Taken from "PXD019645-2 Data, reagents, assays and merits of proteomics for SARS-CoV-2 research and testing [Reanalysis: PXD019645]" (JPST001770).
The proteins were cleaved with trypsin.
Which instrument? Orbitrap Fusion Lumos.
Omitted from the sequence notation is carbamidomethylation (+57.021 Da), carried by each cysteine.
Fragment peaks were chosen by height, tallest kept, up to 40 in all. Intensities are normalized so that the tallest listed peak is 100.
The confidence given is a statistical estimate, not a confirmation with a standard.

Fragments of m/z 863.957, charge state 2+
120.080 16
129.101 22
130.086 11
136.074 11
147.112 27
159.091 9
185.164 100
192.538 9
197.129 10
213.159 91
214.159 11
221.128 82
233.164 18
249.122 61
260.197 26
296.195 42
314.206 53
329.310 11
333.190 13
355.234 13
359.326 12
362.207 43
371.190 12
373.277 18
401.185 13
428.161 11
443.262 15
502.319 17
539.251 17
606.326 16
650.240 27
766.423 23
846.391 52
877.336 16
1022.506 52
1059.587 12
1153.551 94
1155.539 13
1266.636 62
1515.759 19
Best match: LVTFLMDNYQEILK
P(correct): 99%
Mods: none | Calculated monoisotopic mass: 1725.9011 Da | Matched intensity: 72% | Backbone bonds with an ion: 9 of 13 | Observed mass: 1725.899 Da
Fragment matches:
147.112,y1
260.197,y2
373.277,y3
502.319,y4
1022.506,y8
1153.551,y9
1266.636,y10
213.159,b2
314.206,b3
129.101,y1-H2O
130.086,y1-NH3
296.195,b3-H2O
443.262,b4-H2O
185.164,a2
221.128,int(TF-CO)
249.122,int(TF)
362.207,int(TFL)
371.190,int(QEI)
120.080,imm. F
136.074,imm. Y